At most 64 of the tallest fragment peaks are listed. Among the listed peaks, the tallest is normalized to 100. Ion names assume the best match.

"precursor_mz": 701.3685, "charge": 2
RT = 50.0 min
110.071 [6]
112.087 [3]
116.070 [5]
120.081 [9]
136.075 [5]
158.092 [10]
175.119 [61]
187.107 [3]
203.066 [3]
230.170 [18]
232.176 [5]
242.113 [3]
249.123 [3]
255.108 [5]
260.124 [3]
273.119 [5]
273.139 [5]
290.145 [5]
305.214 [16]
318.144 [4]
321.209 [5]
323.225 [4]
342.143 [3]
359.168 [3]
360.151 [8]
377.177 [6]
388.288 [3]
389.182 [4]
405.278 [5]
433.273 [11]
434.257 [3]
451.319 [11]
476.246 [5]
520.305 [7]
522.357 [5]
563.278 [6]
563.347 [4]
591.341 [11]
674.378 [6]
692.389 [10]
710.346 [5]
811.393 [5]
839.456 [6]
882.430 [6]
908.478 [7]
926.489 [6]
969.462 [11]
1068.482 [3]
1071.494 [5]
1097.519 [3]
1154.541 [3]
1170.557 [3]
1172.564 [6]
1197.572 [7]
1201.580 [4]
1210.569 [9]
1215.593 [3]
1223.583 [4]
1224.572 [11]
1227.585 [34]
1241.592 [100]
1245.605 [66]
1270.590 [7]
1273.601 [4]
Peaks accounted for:
- y1, 175.119
- y2, 290.145
- y3, 377.177
- y4, 476.246
- y5, 563.278
- y6, 710.346
- y7, 811.393
- y8, 882.430
- y9, 969.462
- b1, 433.273
- b2, 520.305
- b3, 591.341
- b4, 692.389
- b5, 839.456
- b6, 926.489
- y1-NH3, 158.092
- y2-NH3, 273.119
- y3-H2O, 359.168
- y3-NH3, 360.151
- y5-H2O++, 273.139
- b4-H2O, 674.378
- b6-H2O, 908.478
- a1, 405.278
- a3, 563.347
- int SAT-H2O, 242.113
- int SAT, 260.124
- imm R-NH3, 112.087
- imm F, 120.081
- whole tag, 305.214
Peptide call: (+304.21)-QSATFSVSDR - 0.99
Modified residues: a TMTpro tag on the N-terminus
Mass error: +0.3 ppm
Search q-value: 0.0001
Protein match: Nucleolar complex protein 2 homolog (Noc2l, Q9WV70)
Residues: 590-599
Species: Mus musculus
Order not fixed by the main ion series: none

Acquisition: Sample from Mus musculus. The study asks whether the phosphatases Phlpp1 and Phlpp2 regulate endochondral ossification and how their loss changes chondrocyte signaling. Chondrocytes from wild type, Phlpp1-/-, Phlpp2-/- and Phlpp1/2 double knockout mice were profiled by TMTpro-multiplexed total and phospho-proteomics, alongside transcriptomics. The proteins underwent trypsin digestion. The spectra were recorded on Orbitrap Fusion Lumos.